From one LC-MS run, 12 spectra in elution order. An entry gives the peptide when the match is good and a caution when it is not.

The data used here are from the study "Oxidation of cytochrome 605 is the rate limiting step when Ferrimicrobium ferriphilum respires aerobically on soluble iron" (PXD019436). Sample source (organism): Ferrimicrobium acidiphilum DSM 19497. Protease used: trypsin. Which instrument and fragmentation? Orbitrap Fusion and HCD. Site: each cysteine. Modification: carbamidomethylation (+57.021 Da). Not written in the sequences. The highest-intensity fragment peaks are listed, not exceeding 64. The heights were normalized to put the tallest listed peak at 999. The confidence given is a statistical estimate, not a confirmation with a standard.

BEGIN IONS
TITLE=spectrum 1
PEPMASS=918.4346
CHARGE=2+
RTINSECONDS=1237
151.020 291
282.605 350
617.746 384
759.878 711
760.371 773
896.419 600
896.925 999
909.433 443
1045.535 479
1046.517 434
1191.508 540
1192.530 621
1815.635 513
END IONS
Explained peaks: y6 (760.37); y13++ (759.88); b11 (1191.51); y9 (1045.54); p-H2O++ (909.43)
Best match: TTDSTERPSTDEEVLR
Probability correct: 0.90
Formula: C73H122N22O33 | Mass error: +0.1 ppm | Protein match: Sensory transduction protein RegX3 (regX32, A0A0D8FTM8)

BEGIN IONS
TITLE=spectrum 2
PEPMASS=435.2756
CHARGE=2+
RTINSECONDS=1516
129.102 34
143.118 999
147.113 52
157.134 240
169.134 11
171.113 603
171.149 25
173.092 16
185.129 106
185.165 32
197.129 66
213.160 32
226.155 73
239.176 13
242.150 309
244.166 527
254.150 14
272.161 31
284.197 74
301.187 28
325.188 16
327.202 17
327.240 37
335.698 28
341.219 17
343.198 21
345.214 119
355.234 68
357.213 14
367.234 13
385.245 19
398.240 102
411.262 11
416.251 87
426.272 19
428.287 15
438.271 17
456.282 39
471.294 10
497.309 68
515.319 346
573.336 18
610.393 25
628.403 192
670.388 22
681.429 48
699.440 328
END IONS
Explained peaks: a2 (143.12); b2 (171.11); y2 (244.17); y5 (515.32); y7 (699.44); b3 (242.15); internal-LA-CO (157.13); y6 (628.40); y3 (345.21); internal-LA (185.13); y4-H2O (398.24); y4 (416.25); internal-AIV (284.20); y2-H2O (226.16); b4 (355.23); y5-H2O (497.31); y1 (147.11); y7-H2O (681.43); a4 (327.24); y1-H2O (129.10); internal-IV (213.16); internal-IV-CO (185.17); internal-VAT (272.16); y6-H2O (610.39); internal-IVAT (385.25); p-H2O++ (426.27); y7-H2O++ (341.22); y3-H2O (327.20); internal-AT (173.09); internal-VAT-H2O (254.15)
Best match: GLAIVATPK
Probability correct: 0.99
Formula: C40H72N10O11 | Mass error: -1.8 ppm | Protein match: Large ribosomal subunit protein bL9 (rplI, A0A0D8FVP4)

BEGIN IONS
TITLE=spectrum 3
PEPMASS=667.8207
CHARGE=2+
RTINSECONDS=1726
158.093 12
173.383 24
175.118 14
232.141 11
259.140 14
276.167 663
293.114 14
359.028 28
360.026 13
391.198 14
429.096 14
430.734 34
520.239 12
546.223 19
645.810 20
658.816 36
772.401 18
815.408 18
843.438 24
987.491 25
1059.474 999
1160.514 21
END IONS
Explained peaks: b9 (1059.47); y2 (276.17); p-H2O++ (658.82); y7++ (430.73); y7-NH3 (843.44); b10 (1160.51); b5 (546.22); y6-NH3 (772.40); b7 (815.41); y3 (391.20); y1 (175.12); internal-YE (293.11); y2-NH3 (259.14); y4 (520.24); y1-NH3 (158.09)
Best match: (pyro)-QAYEALREDTR
Probability correct: 0.99
Formula: C56H87N17O21 | Mass error: +0.5 ppm | Protein match: Cell wall synthesis protein Wag31 (FEAC_18950, A0A0D8FTG4)

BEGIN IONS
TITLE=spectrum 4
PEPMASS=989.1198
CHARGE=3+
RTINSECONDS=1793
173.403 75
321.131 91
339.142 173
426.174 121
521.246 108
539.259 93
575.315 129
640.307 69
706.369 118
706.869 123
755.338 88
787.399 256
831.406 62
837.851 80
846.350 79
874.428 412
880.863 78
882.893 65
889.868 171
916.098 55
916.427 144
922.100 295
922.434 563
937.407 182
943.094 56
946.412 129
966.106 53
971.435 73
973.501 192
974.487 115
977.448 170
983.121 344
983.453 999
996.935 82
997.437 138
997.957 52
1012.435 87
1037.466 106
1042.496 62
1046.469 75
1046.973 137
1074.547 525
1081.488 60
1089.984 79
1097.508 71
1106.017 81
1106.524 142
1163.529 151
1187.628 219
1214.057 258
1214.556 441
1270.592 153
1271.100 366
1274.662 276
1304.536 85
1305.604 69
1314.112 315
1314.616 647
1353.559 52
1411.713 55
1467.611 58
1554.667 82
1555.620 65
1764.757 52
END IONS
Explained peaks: p-NH3+++ (983.45); y23++ 13C (1314.62); y24+++ 13C (922.43); y10 (1074.55); y21++ 13C (1214.56); y8 (874.43); y22++ 13C (1271.10); p-H2O+++ (983.12); y23++ (1314.11); y24+++ (922.10); y12 (1274.66); y21++ (1214.06); y7 (787.40); y11 (1187.63); y9 (973.50); b16-H2O++ (937.41); b3 (339.14); b15++ (889.87); y22++ (1270.59); y20++ (1163.53); y19++ 13C (1106.52); b17++ 13C (997.44); b18++ 13C (1046.97); y5 (575.32); b16++ (946.41); y13++ 13C (706.87); b4 (426.17); y13++ (706.37); b5-H2O (521.25); b18-H2O++ (1037.47); b5 (539.26); b3-H2O (321.13); b7 (755.34); b9 (1012.44); b11 (1304.54); b17++ (996.94); y19++ (1106.02); b14++ (846.35); b19++ (1089.98); b15-H2O++ (880.86); b18++ (1046.47); y19-NH3++ (1097.51); b6 (640.31); y23-NH3++ (1305.60); y15++ (831.41); b12 (1467.61); y13 (1411.71)
Best match: SNHSLTDQEYEYSHSITVSPDSELAR
Probability correct: 0.99
Formula: C125H189N35O49 | Mass error: +0.1 ppm | Protein match: Putative glutamine amidotransferasec (FEAC_25160, A0A0D8FS27)

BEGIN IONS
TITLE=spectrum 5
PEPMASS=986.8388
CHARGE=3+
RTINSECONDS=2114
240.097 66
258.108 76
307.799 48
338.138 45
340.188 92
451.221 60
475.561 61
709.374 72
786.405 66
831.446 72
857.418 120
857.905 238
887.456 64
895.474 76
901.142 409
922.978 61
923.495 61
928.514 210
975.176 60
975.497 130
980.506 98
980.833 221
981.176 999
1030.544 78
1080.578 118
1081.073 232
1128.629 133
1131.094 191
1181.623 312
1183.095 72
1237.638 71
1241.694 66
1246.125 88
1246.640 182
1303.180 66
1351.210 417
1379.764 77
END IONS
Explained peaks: p-NH3+++ (981.18); y24++ (1351.21); y24+++ (901.14); y21++ (1181.62); y19++ 13C (1081.07); p-H2O+++ (980.83); y8 (928.51); y20++ (1131.09); y10 (1128.63); y19++ (1080.58); y17++ (980.51); internal-EPL (340.19); y22++ (1246.13); b2 (258.11); y7 (831.45); y22-NH3++ (1237.64); b2-H2O (240.10); y11 (1241.69); b4-NH3 (451.22); b3-NH3 (338.14)
Best match: QEPLETTTVDIDTHHITVPTEAEILR
Probability correct: 0.90
Formula: C128H208N34O46 | Mass error: -1.2 ppm | Protein match: Uncharacterized protein (FEAC_29840, A0A0D8FSS4)

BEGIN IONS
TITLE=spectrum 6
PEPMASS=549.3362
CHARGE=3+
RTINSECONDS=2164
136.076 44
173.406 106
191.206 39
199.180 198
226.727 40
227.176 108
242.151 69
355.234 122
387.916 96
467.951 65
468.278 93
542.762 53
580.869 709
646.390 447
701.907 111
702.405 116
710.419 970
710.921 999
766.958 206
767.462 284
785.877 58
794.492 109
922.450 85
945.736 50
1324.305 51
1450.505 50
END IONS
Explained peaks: y12++ 13C (710.92); y12++ (710.42); y10++ (580.87); y11++ (646.39); y13++ 13C (767.46); y13++ (766.96); a2 (199.18); b3 (355.23); y12-NH3++ 13C (702.41); y12-NH3++ (701.91); y7 (794.49); b2 (227.18); internal-LQ (242.15)
Best match: ILQMPLRPPVVNIR
Probability correct: 0.90
Formula: C75H132N22O17S | Mass error: +0.4 ppm | Protein match: FtsX-like permease family protein (FEAC_14960, A0A0D8FUV1)

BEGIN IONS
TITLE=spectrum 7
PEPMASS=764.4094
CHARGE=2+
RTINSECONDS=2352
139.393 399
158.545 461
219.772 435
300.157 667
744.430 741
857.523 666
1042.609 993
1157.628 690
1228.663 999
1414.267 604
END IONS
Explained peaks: y11 (1228.66); y9 (1042.61); y6 (744.43); y10 (1157.63); b3 (300.16); y7 (857.52)
Best match: DAIADNALQQVLTR
Probability correct: 0.90
Formula: C64H110N20O23 | Mass error: -0.7 ppm | Protein match: Isocitrate dehydrogenase [NADP] (icd2, A0A0D8FUQ2)

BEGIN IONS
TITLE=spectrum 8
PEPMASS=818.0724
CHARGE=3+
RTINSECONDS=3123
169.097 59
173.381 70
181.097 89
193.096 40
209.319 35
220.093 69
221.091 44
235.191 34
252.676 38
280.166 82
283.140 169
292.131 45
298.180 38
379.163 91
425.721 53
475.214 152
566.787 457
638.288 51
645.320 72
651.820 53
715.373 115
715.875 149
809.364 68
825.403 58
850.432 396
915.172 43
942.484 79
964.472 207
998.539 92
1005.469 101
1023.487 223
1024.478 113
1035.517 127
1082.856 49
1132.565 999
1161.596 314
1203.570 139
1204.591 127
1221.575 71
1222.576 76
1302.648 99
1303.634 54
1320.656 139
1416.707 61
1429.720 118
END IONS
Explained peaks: y11 (1132.57); y11++ (566.79); y8 (850.43); b10 (1023.49); y9 (964.47); internal-PAN (283.14); y14++ 13C (715.88); b12-H2O (1203.57); b13 (1320.66); y10 (1035.52); y14 (1429.72); y14++ (715.37); b10-H2O (1005.47); b13-H2O (1302.65); b4 (379.16); internal-VPT-H2O (280.17); b12 13C (1222.58); b12 (1221.58); internal-PA (169.10); y8++ (425.72); b2 (221.09); a2 (193.10); internal-VPT (298.18)
Best match: GYGTPTYSPVPTVPANPFADSVSK
Probability correct: 0.90
Formula: C112H166N26O36 | Mass error: -0.2 ppm | Protein match: Oligopeptide-binding protein AppA (appA1, A0A0D8FR19)

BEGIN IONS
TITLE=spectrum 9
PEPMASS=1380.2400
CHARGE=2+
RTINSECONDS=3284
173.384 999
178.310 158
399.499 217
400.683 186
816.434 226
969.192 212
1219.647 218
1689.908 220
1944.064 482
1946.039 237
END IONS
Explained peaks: y18 (1944.06); b9 (816.43); y10 (1219.65)
Best match: EVAFAGAGLPSAVSAVLNDNVLTFLQR
Probability correct: 0.60

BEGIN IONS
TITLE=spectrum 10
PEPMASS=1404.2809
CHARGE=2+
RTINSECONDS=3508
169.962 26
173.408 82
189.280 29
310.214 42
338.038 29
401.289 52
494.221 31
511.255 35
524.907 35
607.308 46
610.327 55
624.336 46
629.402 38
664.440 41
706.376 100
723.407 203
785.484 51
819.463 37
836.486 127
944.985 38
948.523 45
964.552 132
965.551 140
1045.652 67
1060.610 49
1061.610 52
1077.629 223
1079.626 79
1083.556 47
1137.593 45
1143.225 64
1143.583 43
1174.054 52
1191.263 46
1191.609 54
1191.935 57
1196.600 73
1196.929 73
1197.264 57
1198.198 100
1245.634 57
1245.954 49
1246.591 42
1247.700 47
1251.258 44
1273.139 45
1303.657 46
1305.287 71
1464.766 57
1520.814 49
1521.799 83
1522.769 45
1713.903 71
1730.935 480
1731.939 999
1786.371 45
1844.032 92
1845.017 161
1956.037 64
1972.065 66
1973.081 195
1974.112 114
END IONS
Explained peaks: y16 (1730.94); b10 (1077.63); b7 (723.41); b9 13C (965.55); b9 (964.55); b8 (836.49); b7-NH3 (706.38); y17 (1844.03); y16-NH3 (1713.90); y9 (1045.65); y18 (1972.07); y3 (401.29); b10-NH3 13C (1061.61); y7 (785.48); y14 (1520.81); b10-NH3 (1060.61); y11 (1247.70); b6-NH3 (607.31); b6 (624.34); internal-PLV (310.21); internal-PLVIQL (664.44); y5 (629.40); b8-NH3 (819.46); b5 (511.26); b5-NH3 (494.22)
Best match: LDANPLVIQLPIGSESDFLGVIDLLR
Probability correct: 0.90
Formula: C128H211N31O39 | Mass error: -0.3 ppm | Protein match: Elongation factor G (fusA2, A0A0D8FXL9)

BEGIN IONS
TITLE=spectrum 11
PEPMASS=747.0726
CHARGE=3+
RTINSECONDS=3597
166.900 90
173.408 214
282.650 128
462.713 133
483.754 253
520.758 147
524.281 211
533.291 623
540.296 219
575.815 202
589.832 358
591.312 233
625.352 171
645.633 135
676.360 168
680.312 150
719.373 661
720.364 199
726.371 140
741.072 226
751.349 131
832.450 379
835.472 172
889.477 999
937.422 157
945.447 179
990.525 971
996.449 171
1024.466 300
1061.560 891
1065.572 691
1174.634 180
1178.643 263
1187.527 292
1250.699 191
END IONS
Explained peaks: y8 (889.48); y9 (990.53); y10 (1061.56); b11 (1065.57); y6 (719.37); b11++ (533.29); y7 (832.45); b12++ (589.83); b12 (1178.64); y5 (591.31); p-H2O+++ (741.07); b11-H2O++ (524.28); y11 (1174.63); b9 (835.47); b13++ (625.35)
Best match: VPGRPGSAITEIATGLQTDSLR
Probability correct: 0.90
Formula: C95H163N29O33 | Mass error: -0.4 ppm | Protein match: ATP-binding protein (FEAC_07720, A0A0D8FVM5)

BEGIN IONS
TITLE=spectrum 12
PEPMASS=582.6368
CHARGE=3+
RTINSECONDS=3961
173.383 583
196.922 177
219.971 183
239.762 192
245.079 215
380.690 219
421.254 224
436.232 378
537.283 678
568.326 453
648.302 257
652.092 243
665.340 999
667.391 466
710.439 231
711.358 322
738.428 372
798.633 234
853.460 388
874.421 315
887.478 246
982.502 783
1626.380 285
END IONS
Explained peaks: y6 (665.34); b9 (982.50); y5 (537.28); b6 (667.39); b5 (568.33); b8 (853.46); y4 (436.23); b7 (738.43); y13-NH3++ (711.36); y6-NH3 (648.30); a7 (710.44); b4 (421.25); internal-DE (245.08)
Best match: HGILFVADEVQTGFGR
Probability correct: 0.99
Formula: C79H120N22O23 | Mass error: -0.6 ppm | Protein match: (S)-3-amino-2-methylpropionate transaminase (davT1, A0A0D8FYL7)